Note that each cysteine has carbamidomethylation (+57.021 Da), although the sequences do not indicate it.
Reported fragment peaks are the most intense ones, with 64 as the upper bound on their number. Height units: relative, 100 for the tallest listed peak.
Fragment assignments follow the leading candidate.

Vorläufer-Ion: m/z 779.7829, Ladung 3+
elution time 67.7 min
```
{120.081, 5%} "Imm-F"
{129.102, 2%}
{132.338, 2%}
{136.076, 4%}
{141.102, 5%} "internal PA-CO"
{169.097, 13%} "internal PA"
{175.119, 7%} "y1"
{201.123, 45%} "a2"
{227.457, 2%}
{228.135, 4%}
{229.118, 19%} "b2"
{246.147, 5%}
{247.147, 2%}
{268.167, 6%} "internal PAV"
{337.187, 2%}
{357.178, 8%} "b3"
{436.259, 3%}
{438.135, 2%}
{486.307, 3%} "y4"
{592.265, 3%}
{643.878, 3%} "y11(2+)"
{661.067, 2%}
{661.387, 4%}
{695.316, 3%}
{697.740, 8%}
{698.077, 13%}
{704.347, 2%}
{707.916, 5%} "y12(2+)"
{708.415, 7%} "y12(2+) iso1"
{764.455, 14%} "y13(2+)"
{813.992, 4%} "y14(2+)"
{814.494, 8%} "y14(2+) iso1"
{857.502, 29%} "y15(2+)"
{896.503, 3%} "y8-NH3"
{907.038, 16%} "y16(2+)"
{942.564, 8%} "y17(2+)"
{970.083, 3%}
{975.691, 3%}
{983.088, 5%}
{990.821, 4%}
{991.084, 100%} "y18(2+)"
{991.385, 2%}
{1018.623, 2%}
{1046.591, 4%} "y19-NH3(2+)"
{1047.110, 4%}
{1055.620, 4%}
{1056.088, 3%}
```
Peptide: DLQPAVSVLQLFLSSPRPTLR
Confidence in the match: 99%
Other possibilities: none
Mods: none
Formula: C106H177N29O30
Monoisotopic mass: 2336.3216 Da
Matched intensity: 76%
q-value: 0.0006
Neutral mass: 2336.327 Da

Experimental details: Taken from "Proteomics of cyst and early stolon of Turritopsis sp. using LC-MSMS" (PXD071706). Sample conditions: organism: Turritopsis sp; material: early stolon; treatment: mechanical injury. Proteins were cut into peptides with trypsin. The mass spectrometer used was LTQ Orbitrap, with HCD as the fragmentation method.